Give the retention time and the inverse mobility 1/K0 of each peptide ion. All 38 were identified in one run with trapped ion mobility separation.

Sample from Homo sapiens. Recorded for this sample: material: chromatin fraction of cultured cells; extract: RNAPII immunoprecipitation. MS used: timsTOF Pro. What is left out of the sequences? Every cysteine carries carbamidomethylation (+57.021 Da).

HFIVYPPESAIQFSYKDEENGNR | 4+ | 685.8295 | 28.4 min | 0.925
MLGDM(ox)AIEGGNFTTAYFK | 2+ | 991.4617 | 33.4 min | 1.152
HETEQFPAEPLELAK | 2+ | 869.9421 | 25.6 min | 1.067
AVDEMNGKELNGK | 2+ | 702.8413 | 10.6 min | 0.942
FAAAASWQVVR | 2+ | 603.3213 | 25.8 min | 0.883
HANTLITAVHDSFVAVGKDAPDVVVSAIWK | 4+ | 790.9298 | 42.1 min | 0.973
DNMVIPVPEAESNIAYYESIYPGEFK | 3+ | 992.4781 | 42.5 min | 1.074
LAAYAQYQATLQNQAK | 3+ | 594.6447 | 22.6 min | 0.872
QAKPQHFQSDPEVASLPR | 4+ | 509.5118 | 15.6 min | 0.842
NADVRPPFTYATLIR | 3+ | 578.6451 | 30.8 min | 0.839
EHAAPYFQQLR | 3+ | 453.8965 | 18.7 min | 0.736
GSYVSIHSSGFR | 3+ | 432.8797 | 16.2 min | 0.732
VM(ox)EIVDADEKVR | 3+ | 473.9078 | 14.0 min | 0.822
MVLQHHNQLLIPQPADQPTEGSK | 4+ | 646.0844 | 20.8 min | 0.921
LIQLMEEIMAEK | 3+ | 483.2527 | 40.8 min | 0.770
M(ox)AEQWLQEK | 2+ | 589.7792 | 17.9 min | 0.887
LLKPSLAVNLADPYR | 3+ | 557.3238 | 29.1 min | 0.836
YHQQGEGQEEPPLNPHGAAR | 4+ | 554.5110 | 10.7 min | 0.835
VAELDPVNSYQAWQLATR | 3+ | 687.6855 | 34.5 min | 0.913
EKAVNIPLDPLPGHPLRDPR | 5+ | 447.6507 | 24.1 min | 0.792
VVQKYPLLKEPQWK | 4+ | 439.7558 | 21.3 min | 0.780
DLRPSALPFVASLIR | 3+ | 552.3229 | 42.3 min | 0.865
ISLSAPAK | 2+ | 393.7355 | 14.9 min | 0.734
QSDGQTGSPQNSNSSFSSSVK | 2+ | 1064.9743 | 12.1 min | 1.129
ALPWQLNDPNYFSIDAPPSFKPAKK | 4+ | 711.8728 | 34.8 min | 0.868
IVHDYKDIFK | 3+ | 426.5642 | 18.7 min | 0.724
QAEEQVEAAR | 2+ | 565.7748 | 8.0 min | 0.820
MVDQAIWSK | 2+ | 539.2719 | 21.4 min | 0.844
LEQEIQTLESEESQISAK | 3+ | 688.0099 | 29.1 min | 0.914
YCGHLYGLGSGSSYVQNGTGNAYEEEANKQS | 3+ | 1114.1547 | 22.6 min | 1.044
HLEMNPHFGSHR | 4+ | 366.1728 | 11.4 min | 0.695
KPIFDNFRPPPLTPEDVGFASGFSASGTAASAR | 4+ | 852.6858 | 35.7 min | 0.924
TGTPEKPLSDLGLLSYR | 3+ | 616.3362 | 30.3 min | 0.898
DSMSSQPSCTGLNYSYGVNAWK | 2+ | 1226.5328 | 29.5 min | 1.230
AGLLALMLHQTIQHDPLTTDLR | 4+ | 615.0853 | 41.1 min | 0.865
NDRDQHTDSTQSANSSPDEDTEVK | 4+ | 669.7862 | 7.4 min | 0.798
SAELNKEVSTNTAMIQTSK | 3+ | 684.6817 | 17.6 min | 0.845
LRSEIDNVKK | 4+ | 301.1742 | 7.5 min | 0.669